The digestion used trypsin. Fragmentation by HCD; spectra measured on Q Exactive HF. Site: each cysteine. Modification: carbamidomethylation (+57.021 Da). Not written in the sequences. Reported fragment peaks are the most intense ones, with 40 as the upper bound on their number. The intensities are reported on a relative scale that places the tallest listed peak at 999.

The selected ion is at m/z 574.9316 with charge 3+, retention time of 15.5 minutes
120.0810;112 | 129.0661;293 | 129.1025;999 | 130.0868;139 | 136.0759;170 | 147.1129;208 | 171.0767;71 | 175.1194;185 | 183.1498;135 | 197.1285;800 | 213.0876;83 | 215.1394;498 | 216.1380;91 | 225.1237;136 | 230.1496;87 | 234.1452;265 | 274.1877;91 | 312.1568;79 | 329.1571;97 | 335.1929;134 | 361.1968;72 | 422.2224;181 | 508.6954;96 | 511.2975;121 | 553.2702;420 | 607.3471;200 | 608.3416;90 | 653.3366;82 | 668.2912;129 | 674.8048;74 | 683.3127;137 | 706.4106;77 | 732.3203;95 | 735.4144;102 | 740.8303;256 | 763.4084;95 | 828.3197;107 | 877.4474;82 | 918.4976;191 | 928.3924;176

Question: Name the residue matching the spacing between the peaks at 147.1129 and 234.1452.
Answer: Difference 87.0323, in line with serine (S) (residue mass 87.0320).

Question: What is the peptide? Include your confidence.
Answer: EIDGRPINCDMSTSK
Assignment confidence: 0.99
Alternative assignments: none found

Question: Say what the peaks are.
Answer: y(1)-H2O+ 129.1025, a(2)+ 215.1394, y(5)+ 553.2702, y(2)+ 234.1452, y(13)++ 740.8303, y(1)+ 147.1129, y(4)+ 422.2224, y(1)-NH3+ 130.0868, y(12)++ 683.3127, b(2)-H2O+ 225.1237, y(3)+ 335.1929, y(6)+ 668.2912, y(7)+ 828.3197, int DGR 329.1571, y(13)-NH3++ 732.3203, b(7)-H2O+ 763.4084, b(8)-H2O+ 877.4474, y(12)-NH3++ 674.8048

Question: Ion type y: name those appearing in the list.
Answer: y1, y2, y3, y4, y5, y6, y7, y12 and y13.

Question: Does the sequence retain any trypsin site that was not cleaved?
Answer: The peptide contains none.

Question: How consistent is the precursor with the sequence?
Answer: By calculation the m/z is 574.9310, which means an error of +1.0 ppm.